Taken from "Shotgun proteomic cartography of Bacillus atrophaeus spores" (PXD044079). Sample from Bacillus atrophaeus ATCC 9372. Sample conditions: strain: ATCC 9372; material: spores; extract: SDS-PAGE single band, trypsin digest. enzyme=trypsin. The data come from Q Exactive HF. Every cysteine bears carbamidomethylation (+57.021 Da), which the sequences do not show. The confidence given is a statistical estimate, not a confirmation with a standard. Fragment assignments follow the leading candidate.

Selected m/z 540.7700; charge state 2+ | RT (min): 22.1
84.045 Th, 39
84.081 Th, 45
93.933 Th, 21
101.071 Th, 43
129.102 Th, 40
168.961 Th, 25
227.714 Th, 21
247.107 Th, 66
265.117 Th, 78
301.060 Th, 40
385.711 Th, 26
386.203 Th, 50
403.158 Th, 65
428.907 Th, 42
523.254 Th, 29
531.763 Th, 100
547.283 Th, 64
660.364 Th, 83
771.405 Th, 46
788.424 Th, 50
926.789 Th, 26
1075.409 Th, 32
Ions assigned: imm(E-H2O) (84.045) | imm(K-NH3) (84.081) | imm(Q) (101.071) | y1-H2O (129.102) | a2 (265.117) | y6-H2O++ (385.711) | y6-NH3++ (386.203) | b3-H2O (403.158) | precursor-H2O++ (531.763) | y4 (547.283) | y5 (660.364) | y6-NH3 (771.405) | y6 (788.424)
Hits: {"EYQIERDK": "90%"}
Modifications: none; Monoisotopic mass: 1079.5247 Da; Mass error: +0.7 ppm; Cleavages seen: 3 of 7; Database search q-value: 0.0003; Organism: Bacillus atrophaeus; Measured neutral mass: 1079.525 Da; Order not fixed by the main ion series: E1-Y2, E5-K8